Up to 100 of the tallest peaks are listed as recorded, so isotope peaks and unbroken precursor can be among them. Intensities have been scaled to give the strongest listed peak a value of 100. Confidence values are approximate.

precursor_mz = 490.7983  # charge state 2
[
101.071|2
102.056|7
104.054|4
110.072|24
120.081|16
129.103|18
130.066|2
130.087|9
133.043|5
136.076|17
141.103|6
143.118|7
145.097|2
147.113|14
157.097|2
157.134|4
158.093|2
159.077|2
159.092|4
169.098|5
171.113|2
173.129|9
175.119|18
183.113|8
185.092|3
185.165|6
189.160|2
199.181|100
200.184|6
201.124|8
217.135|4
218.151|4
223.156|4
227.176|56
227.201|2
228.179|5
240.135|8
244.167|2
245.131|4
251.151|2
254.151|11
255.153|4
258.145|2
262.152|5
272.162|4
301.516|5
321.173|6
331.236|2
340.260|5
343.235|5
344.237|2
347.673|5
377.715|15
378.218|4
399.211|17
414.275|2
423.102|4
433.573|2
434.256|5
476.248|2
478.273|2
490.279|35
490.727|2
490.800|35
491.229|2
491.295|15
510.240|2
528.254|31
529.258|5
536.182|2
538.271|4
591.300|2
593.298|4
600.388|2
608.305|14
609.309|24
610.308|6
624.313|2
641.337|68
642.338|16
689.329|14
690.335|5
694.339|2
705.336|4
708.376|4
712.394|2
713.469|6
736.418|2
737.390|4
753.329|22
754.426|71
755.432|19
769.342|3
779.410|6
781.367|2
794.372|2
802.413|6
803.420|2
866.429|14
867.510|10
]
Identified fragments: {"175.119": "y1 +R", "262.152": "y2 +S", "399.211": "y3 +H", "528.254": "y4 +E", "641.337": "y5 +L", "321.173": "y5^2", "754.426": "y6 +I", "377.715": "y6^2", "867.510": "y7 +L", "434.256": "y7^2", "227.176": "b2 +LL", "340.260": "b3 +I", "158.093": "y1-17", "510.240": "y4-18", "624.313": "y5-17", "736.418": "y6-18", "737.390": "y6-17", "199.181": "a2", "490.800": "precursor^2", "102.056": "immonium E", "110.072": "immonium H", "200.184": "a2 M+1", "228.179": "b2 M+1", "378.218": "y6^2 M+1", "529.258": "y4 M+1", "642.338": "y5 M+1", "755.432": "y6 M+1"}
Shortlist:
#1 LLILEHSR 99%
Mods: none
Formula: C44H77N13O12
Matched intensity: 55%
Bond coverage: 7 of 7
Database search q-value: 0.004

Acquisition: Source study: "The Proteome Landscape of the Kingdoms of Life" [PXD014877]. The sample: organism: Gallus gallus; fraction: high-pH fraction 7. Protein cleavage by trypsin. How were the spectra acquired? On Q Exactive, using HCD.